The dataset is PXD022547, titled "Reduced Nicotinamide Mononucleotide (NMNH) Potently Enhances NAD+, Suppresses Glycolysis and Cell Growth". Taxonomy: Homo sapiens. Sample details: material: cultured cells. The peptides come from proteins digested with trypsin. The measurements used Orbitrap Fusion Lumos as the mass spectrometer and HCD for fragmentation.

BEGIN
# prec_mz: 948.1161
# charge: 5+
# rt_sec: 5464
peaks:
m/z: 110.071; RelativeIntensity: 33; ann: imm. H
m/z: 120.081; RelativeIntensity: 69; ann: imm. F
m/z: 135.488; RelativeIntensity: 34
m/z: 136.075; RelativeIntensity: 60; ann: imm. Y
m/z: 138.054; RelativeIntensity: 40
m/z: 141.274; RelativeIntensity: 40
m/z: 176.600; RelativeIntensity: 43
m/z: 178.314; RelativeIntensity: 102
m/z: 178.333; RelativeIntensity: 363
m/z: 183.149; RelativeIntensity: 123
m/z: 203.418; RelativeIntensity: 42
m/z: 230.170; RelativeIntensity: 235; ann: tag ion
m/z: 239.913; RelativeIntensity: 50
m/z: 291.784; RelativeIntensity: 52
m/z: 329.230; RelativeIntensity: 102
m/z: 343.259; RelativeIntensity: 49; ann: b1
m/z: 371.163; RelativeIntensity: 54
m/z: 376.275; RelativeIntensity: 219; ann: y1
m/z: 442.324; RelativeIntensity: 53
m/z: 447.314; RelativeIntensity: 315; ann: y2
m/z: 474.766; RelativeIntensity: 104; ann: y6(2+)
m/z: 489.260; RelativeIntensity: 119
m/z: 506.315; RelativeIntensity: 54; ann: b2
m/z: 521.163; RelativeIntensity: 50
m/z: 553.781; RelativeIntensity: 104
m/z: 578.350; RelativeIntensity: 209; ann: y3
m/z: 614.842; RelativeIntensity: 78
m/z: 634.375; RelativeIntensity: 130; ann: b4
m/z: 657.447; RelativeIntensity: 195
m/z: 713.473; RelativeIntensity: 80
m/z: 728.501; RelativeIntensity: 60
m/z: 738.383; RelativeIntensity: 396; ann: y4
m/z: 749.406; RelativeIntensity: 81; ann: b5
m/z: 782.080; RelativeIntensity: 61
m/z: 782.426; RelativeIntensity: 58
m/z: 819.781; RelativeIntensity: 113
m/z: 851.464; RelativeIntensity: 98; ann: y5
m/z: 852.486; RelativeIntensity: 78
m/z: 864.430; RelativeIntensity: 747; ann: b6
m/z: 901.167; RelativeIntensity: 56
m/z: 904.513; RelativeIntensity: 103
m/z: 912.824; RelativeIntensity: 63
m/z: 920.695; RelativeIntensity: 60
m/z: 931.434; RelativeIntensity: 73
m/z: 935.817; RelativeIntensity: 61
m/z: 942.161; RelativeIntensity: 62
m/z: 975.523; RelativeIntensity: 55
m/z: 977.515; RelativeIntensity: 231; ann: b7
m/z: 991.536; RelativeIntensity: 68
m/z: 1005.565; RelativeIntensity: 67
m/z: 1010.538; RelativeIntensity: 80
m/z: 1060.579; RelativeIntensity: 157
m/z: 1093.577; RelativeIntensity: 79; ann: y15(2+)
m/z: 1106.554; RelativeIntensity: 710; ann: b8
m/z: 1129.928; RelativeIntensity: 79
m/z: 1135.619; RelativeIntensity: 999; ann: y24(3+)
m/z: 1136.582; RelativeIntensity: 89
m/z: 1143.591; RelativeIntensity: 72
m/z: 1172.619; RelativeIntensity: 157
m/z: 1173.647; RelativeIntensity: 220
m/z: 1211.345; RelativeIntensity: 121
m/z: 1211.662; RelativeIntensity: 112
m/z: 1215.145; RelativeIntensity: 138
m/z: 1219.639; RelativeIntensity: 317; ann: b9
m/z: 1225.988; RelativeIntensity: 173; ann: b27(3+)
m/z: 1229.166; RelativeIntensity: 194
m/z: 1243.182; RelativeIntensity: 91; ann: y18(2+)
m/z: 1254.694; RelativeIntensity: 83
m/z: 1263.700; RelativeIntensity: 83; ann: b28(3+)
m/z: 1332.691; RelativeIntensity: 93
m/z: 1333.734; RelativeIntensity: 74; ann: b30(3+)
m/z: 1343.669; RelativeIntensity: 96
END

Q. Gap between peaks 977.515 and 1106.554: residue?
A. They sit 129.039 apart, and that matches glutamate (E) (residue mass 129.043).

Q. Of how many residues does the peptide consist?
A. A total of 34 residues.

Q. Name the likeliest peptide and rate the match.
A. [TMT6plex]-IYGADDIELLPEAQHK[TMT6plex]AEVYTK[TMT6plex]QGFGNLPIC[Carbamidomethyl]MAK[TMT6plex]
How sure: almost certain, 99%

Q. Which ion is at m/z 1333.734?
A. It is b30(3+) at m/z 1333.734: the first 30 residues (IYGADDIELLPEAQHKAEVYTKQGFGNLPI), charge 3+.